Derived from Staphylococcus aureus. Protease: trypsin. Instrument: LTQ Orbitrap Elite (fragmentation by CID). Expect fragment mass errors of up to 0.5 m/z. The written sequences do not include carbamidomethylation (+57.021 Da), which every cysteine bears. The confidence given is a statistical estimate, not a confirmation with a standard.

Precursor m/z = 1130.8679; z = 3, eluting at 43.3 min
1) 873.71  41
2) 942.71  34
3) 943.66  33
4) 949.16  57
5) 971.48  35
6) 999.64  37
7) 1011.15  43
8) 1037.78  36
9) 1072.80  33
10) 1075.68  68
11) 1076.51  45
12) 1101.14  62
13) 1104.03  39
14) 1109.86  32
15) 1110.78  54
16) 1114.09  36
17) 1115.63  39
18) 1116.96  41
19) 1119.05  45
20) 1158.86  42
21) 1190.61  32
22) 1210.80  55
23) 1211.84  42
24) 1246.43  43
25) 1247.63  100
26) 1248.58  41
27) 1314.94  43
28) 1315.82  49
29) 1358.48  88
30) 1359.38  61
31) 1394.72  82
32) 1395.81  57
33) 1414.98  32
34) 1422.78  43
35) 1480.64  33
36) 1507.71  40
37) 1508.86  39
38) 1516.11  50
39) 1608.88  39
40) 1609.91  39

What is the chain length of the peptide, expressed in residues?
Number of residues: 30.

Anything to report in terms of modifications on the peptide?
Nope.

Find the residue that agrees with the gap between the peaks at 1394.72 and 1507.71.
Gap of 112.99 observed, consistent with residue mass 113.08 for leucine or isoleucine (L/I).

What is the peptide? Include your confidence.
{"TCVADESHAGCEKSLHTLFGDELCKVASLR": "almost certain"}

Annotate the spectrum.
ion	m/z
y15²⁺	873.71
b17²⁺	942.71
b9	971.48
y27³⁺	1011.15
y18²⁺	1037.78
y9	1075.68
y9 M+1	1076.51
b20²⁺	1101.14
b21²⁺	1158.86
y10	1190.61
y21²⁺	1210.80
y22²⁺	1246.43
y11	1247.63
y11 M+1	1248.58
y23²⁺	1314.94
y24²⁺	1358.48
y12	1394.72
y12 M+1	1395.81
y25²⁺	1422.78
y26²⁺	1480.64
y13	1507.71
y27²⁺	1516.11
y14	1608.88
y14 M+1	1609.91

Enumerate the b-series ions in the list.
b9, b17, b20 and b21.

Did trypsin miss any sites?
Missed cleavage count: 2; located after K13 and K25.